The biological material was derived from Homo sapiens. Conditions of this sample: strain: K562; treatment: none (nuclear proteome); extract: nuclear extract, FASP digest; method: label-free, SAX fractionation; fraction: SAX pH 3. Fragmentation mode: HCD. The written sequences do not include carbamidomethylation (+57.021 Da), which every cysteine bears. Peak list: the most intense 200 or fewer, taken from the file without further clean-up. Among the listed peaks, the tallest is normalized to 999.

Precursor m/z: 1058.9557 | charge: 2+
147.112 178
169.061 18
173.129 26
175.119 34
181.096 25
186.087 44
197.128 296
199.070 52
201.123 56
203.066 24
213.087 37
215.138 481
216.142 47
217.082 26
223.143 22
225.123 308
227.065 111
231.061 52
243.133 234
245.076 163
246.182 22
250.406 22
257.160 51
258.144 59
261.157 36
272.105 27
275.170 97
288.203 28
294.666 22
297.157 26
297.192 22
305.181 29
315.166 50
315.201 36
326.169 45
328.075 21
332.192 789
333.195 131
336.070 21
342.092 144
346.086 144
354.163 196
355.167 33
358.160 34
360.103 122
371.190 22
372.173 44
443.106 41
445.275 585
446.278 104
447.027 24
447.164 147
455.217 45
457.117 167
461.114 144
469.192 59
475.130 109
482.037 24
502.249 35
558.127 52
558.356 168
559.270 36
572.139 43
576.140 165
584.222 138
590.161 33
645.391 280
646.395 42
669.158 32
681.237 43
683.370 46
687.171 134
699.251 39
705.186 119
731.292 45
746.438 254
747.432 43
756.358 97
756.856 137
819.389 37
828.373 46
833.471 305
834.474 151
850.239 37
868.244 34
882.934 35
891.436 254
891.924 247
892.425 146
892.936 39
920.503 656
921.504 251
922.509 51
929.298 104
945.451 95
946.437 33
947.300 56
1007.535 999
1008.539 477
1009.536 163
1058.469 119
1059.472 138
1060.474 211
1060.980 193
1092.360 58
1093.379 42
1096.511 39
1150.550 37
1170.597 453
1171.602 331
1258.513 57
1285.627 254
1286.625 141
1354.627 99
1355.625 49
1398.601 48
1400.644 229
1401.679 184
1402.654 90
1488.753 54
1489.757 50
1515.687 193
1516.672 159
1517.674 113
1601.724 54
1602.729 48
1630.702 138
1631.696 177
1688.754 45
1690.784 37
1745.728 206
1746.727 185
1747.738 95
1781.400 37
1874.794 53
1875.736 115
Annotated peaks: 147.112 = y_1, 275.170 = y_2, 332.192 = y_3, 445.275 = y_4, 558.356 = y_5, 645.391 = y_6, 746.438 = y_7, 833.471 = y_8, 920.503 = y_9, 1007.535 = y_10, 1170.597 = y_11, 1285.627 = y_12, 1400.644 = y_13, 1515.687 = y_14, 1630.702 = y_15, 1745.728 = y_16, 243.133 = b_2, 372.173 = b_3, 947.300 = b_8, 257.160 = y_2-H2O, 258.144 = y_2-NH3, 315.166 = y_3-NH3, 225.123 = b_2-H2O, 354.163 = b_3-H2O, 469.192 = b_4-H2O, 584.222 = b_5-H2O, 699.251 = b_6-H2O, 929.298 = b_8-H2O, 1092.360 = b_9-H2O, 215.138 = a_2, 173.129 = int(SL-CO), 186.087 = int(GQ), 201.123 = int(SL), 203.066 = int(DD-CO), 217.082 = int(ED-CO), 227.065 = int(ED-H2O), 231.061 = int(DD), 245.076 = int(ED), 342.092 = int(EDD-H2O), 346.086 = int(DDD), 358.160 = int(LED), 360.103 = int(EDD), 461.114 = int(DDDD), 475.130 = int(EDDD), 216.142 = a_2 M+1, 333.195 = y_3 M+1, 355.167 = b_3-H2O M+1, 446.278 = y_4 M+1, 646.395 = y_6 M+1, 834.474 = y_8 M+1, 921.504 = y_9 M+1, 922.509 = y_9 M+2, 1008.539 = y_10 M+1, 1009.536 = y_10 M+2, 1171.602 = y_11 M+1, 1286.625 = y_12 M+1, 1631.696 = y_15 M+1, 1746.727 = y_16 M+1, 1747.738 = y_16 M+2
Top candidate: ELEDDDDDYSSSTSLLGQK - near certain, 99%
Modified residues: none
Chemical formula: C86H133N21O41
Mass error: +0.0 ppm
Source protein: Splicing factor 3B subunit 1 (SF3B1, O75533)
Taxon: Homo sapiens